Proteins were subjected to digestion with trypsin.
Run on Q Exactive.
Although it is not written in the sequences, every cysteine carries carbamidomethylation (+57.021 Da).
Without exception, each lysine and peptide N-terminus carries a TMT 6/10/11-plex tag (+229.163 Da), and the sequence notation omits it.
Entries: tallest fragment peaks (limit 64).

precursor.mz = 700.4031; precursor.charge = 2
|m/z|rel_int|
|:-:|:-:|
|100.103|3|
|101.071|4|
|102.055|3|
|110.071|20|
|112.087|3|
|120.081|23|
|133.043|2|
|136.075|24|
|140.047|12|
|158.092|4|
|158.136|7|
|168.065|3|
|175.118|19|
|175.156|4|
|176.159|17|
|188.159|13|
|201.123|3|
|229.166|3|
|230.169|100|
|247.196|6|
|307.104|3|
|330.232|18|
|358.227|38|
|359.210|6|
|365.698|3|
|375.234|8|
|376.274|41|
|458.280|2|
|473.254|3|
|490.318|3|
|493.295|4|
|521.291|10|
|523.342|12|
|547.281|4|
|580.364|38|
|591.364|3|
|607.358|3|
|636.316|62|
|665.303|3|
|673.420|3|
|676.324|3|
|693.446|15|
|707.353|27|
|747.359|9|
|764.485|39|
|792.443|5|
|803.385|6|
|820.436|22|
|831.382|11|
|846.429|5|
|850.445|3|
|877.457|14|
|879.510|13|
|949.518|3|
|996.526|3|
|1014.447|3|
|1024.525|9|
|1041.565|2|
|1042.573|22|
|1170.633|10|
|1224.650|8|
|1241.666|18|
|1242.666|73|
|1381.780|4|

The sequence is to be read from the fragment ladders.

Precursor at m/z 700.4031 and 2+, hence neutral mass 1398.792 Da.

y ladder, read from the C-terminal end, beginning with water plus a proton (19.018):
y1 376.274: +357.256 = K(+229.16)
y2 523.342: +147.068 = F
y3 580.364: +57.022 = G
y4 693.446: +113.082 = L/I
y5 764.485: +71.039 = A
y6 879.510: +115.025 = D
y7 1042.573: +163.063 = Y
Final y -> MH+: 357.23 = Q with the terminal +229.16

b ladder, starting at 1.007 for a proton, read from the N-terminus:
b1 358.227: +357.220 = Q with the terminal +229.16
b2 521.291: +163.064 = Y
b3 636.316: +115.025 = D
b4 707.353: +71.037 = A
b5 820.436: +113.083 = L/I
b6 877.457: +57.021 = G
b7 1024.525: +147.068 = F
Gap between the last b ion and the whole peptide (MH+, less water): 357.26 = K(+229.16)

So the match is QYDALGFK, and its mass works out to 1398.791 Da. The masses do not tell L from I, so that choice is not read from the ladders.

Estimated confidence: 99%
Marked peaks:
y1 +K 376.274
y2 +F 523.342
y3 +G 580.364
y4 +L 693.446
y5 +A 764.485
y6 +D 879.510
y7 +Y 1042.573
b1 +Q 358.227
b2 +Y 521.291
b3 +D 636.316
b4 +A 707.353
b5 +L 820.436
b6 +G 877.457
b7 +F 1024.525
a1 330.232
a2 493.295
a5 792.443
a7 996.526
imm. Q 101.071
imm. F 120.081
imm. Y 136.075
cleaved tag 230.169